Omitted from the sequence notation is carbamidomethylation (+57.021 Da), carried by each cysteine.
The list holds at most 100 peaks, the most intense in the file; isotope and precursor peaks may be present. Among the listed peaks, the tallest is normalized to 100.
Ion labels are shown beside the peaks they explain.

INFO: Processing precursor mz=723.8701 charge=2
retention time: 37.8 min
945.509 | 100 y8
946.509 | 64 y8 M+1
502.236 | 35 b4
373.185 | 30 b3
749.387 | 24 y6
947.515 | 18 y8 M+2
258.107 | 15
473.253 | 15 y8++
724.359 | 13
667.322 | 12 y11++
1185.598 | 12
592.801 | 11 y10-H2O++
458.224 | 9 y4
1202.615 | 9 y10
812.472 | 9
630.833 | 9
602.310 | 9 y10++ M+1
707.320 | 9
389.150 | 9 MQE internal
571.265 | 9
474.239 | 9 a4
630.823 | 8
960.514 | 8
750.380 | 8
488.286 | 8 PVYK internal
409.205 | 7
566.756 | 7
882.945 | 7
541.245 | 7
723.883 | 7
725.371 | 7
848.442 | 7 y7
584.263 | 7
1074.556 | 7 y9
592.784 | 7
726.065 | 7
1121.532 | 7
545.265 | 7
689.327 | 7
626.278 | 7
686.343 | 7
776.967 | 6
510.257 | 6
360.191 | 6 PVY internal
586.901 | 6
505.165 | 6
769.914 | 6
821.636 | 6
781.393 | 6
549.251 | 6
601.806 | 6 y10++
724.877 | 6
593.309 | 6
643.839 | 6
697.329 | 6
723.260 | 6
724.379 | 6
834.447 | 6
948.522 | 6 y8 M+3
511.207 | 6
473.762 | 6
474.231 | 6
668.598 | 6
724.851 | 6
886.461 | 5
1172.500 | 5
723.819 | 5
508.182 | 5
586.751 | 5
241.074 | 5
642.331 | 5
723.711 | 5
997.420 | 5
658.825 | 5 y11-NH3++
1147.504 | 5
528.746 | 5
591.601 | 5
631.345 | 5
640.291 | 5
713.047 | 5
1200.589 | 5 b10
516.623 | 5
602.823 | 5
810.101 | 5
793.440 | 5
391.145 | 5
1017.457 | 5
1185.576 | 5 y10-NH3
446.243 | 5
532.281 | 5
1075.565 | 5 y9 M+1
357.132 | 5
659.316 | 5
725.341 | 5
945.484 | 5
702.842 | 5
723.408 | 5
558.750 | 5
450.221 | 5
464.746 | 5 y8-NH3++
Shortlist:
1) IMQEPVYKPNLD (confident, 99%)
Explained intensity: 47% | Bond coverage: 8 of 11 | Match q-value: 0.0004 | Protein's organism: Candidatus Lokiarchaeum | Measured neutral mass: 1445.726 Da | Order not shown by the fragments: Y7-K8, P9-N10, L11-D12

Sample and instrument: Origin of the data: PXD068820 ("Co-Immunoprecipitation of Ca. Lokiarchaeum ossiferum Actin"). Species of origin: Candidatus Lokiarchaeum ossiferum. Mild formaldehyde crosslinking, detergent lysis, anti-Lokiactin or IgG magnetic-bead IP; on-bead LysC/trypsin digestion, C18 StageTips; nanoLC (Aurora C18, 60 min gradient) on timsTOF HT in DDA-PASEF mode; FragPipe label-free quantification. Experimental condition: material: formaldehyde-crosslinked cell lysate; treatment: anti-Lokiactin antibody pull-down; extract: immunoprecipitation, on-bead digest. The enzyme used for digestion was trypsin. Instrument = timsTOF HT.